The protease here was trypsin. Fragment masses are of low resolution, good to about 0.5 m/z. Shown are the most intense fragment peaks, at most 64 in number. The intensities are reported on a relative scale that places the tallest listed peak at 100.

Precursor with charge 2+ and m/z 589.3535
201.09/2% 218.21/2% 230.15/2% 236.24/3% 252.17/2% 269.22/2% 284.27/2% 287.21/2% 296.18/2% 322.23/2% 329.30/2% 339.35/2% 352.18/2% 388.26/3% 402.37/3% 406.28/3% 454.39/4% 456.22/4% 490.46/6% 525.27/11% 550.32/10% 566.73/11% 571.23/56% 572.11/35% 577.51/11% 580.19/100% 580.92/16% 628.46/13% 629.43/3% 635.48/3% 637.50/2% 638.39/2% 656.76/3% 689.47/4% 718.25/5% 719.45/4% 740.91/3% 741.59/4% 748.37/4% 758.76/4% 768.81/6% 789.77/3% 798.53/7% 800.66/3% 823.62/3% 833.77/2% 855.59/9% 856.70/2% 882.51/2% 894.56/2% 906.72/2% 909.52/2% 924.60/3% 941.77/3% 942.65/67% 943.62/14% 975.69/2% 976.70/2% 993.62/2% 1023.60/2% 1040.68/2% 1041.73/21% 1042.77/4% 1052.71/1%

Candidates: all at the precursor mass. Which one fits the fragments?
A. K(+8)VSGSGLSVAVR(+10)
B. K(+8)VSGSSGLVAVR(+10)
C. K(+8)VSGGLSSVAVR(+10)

Final answer: C, K(+8)VSGGLSSVAVR(+10).

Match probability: 99%
Explained peaks:
236.24  b2
284.27  y2
454.39  y4
550.32  b6
580.19  prec-H2O(2+)
628.46  y6
629.43  y6 13C
637.50  b7
741.59  y7
798.53  y8
823.62  b9
855.59  y9
856.70  y9 13C
894.56  b10
924.60  y10-H2O
942.65  y10
943.62  y10 13C
975.69  b11-H2O
993.62  b11
1041.73  y11
1042.77  y11 13C